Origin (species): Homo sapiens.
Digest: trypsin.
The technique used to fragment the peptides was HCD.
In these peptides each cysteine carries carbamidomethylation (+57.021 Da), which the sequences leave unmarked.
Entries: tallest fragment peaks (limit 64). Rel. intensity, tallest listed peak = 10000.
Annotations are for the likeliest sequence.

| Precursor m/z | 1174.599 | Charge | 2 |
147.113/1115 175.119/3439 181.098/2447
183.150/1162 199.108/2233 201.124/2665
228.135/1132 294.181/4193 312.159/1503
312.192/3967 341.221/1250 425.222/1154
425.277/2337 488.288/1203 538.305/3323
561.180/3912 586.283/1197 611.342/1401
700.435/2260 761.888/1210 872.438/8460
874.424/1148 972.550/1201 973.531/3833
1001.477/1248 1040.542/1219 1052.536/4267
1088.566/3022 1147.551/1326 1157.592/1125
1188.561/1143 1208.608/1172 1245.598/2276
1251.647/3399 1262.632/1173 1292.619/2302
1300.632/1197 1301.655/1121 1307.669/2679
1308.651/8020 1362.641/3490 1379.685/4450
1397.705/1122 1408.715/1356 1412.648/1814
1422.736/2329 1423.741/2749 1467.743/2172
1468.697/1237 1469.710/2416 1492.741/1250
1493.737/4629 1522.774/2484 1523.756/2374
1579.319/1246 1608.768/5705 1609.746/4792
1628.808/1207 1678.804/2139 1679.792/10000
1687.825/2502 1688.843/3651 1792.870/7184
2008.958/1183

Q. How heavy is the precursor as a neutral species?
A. By the relation M = (m/z − 1.00728) × 2, M is 2347.183 Da.

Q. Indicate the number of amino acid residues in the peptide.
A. Length: 22 residues.

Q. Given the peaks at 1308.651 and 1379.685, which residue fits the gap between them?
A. With a residue mass of 71.037, alanine (A) matches the gap of 71.034.

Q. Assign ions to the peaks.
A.
y1 +R 175.119
y4 +AQ[+0.9840]L 488.288
y6 +LV 700.435
y9 +SAD 973.531
y10 +D 1088.566
y12 +GY 1308.651
y13 +A 1379.685
y14 +N 1493.737
y15 +D 1608.768
y16 +A 1679.792
y17 +I 1792.870
y20(2+) +PTI 1052.536
b10 1040.542
y13-17 1362.641
b4-18 425.222
b5-18 538.305
internal-PT-18 181.098
internal-PT 199.108
internal-LPT-18 294.181
internal-LPT 312.192
internal-LPTI 425.277
internal-PTIIAD 611.342

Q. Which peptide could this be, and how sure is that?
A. MLPTIIADNAGYDSADLVAQ[+0.9840]LR [99%]